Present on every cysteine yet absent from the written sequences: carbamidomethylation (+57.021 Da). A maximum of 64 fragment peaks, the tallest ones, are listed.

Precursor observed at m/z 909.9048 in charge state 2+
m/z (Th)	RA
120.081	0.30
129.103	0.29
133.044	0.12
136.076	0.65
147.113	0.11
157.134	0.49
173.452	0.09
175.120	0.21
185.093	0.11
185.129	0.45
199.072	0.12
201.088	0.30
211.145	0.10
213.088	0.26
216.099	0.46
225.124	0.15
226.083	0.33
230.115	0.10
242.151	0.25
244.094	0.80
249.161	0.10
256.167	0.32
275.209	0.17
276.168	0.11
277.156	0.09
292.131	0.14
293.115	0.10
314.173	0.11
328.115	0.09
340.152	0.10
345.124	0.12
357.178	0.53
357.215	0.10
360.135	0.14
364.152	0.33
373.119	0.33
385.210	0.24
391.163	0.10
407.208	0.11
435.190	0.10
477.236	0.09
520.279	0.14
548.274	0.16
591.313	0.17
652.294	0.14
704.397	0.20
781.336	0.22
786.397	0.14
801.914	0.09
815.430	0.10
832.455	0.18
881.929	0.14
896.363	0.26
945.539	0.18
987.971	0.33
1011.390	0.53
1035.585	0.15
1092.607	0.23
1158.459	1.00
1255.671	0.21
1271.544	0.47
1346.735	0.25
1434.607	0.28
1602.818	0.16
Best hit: ALAEYLFDDENMMTR
Estimated confidence: 0.99
Formula: C78H119N19O27S2; Monoisotopic mass: 1817.7964 Da
Ion assignments: imm(F) (120.08); imm(Y) (136.08); a2 (157.13); y1 (175.12); b2 (185.13); b3 (256.17); y2 (276.17); int. LAE (314.17); a4 (357.22); int. AEY (364.15); b4 (385.21); y3 (407.21); int. LAEY (477.24); a5 (520.28); b5 (548.27); y5 (652.29); y6 (781.34); y7 (896.36); y8 (1011.39); y9 (1158.46); y10 (1271.54); y11 (1434.61)

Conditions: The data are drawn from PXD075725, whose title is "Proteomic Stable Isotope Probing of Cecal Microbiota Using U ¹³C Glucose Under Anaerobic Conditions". Conditions of this sample: organism: mouse cecal microbiota; treatment: 100% U-13C glucose labelling; medium: deoxygenated M9 medium with 0.3 g/L sodium thioglycolate; setting: anaerobic incubation. Digested with trypsin. Instrument = Orbitrap Fusion Lumos; fragmentation = HCD.